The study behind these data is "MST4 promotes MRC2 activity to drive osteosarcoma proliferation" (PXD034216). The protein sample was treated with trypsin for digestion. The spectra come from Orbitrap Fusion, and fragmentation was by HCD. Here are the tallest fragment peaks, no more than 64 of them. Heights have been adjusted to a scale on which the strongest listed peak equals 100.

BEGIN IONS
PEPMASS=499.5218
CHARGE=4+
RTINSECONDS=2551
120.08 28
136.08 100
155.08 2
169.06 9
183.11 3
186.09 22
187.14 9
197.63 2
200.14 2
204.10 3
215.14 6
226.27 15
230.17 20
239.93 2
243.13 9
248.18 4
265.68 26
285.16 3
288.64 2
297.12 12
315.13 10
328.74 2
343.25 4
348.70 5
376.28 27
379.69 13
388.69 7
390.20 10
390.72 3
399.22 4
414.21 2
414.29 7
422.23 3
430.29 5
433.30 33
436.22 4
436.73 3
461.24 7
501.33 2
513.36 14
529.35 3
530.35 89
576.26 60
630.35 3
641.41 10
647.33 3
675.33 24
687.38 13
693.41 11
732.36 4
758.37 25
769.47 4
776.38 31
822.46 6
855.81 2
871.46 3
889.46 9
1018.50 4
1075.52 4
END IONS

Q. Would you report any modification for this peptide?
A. Yep: a TMT 6/10/11-plex tag on the N-terminus, carbamidomethylation on C1 and a TMT 6/10/11-plex tag on K14.

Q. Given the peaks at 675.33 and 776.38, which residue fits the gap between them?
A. It works out to 101.05, which fits threonine (T) (residue mass 101.05).

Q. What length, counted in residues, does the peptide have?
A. 14 residues in total.

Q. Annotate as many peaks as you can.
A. y1 at 376.28; y2 at 433.30; y3 at 530.35; y3++ at 265.68; y4 at 693.41; b1 at 390.20; b2 at 461.24; b3 at 576.26; b4 at 675.33; b5 at 776.38; b6 at 889.46; b7 at 1018.50; b8 at 1075.52; b5-H2O at 758.37; b6-H2O at 871.46; int. PG at 155.08; int. GQ at 186.09; int. TL-CO at 187.14; int. TL at 215.14; int. LE at 243.13; int. GQV at 285.16; int. EGQ-H2O at 297.12; int. EGQ at 315.13; imm. Y at 136.08; tag ion at 230.17

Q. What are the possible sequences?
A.
1) (+229.16)-C(+57.02)ADVTLEGQVYPGK(+229.16), probability 0.99

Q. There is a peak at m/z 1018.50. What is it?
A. The m/z 1018.50 peak is b7, meaning the first 7 residues (CADVTLE), charge 1+.

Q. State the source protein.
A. LRP chaperone MESD (MESD, Q14696), residues 180 to 193.

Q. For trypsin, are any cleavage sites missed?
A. The peptide contains none.

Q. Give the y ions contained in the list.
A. y1, y2, y3 and y4.